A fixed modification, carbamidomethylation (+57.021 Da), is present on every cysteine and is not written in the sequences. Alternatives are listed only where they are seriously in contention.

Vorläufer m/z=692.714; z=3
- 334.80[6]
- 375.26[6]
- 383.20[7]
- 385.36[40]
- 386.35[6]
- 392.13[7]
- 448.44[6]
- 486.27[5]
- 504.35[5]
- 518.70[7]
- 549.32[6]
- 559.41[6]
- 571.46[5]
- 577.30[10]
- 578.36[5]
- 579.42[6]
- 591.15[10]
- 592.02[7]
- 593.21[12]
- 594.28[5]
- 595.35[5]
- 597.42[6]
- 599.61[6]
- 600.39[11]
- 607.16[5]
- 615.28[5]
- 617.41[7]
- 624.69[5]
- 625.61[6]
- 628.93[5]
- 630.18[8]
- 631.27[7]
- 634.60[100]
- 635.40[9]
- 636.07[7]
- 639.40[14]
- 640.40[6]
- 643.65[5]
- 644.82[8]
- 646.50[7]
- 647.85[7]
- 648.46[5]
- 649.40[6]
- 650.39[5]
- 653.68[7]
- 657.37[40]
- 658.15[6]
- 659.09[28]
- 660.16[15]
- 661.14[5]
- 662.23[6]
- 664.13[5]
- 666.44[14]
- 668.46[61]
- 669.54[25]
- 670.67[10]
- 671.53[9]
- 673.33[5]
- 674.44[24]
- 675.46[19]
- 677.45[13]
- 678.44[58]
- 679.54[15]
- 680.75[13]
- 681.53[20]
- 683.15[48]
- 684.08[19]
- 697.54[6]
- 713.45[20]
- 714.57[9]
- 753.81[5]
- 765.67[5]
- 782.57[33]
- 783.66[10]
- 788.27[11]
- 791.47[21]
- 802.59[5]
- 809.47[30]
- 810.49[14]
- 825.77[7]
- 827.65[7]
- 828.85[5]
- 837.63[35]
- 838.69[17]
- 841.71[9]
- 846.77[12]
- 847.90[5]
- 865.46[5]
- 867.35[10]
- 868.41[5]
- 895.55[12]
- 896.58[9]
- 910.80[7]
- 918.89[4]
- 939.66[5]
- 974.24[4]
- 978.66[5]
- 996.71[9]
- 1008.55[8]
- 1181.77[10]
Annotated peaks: y3 +PIR 385.36; y5 +SV 571.46; y6 +P 668.46; y7 +N 782.57; y8 +I 895.55; y12 2+ 634.60; y17 2+ 867.35; b8 597.42; b10 +VL 809.47; b14 1181.77; b19 2+ 846.77; b9-H2O 678.44; b10-H2O 791.47; b19-H2O 2+ 837.63; y3 isotope 386.35; y6 isotope 669.54; b9-H2O isotope 679.54; y7 isotope 783.66; b10 isotope 810.49
Top candidate: GAAGSGPVVLPAGM(ox)INPSVPIR
Match probability: 99%
Alternative assignments: none close
PTMs: oxidation on M14 | Calculated mass: 2075.1197 Da | Matched intensity: 40% | Cleavages seen: 8 of 21 | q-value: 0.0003

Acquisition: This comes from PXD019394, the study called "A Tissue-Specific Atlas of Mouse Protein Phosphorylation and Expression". Material from Mus musculus was analysed. Sample details: run type: fraction series; material: brain; extract: whole proteome, in-gel tryptic digest; fraction: 1. The protease here was trypsin. Measured on LTQ Orbitrap (CID). Fragment masses are of low resolution, good to about 0.5 m/z.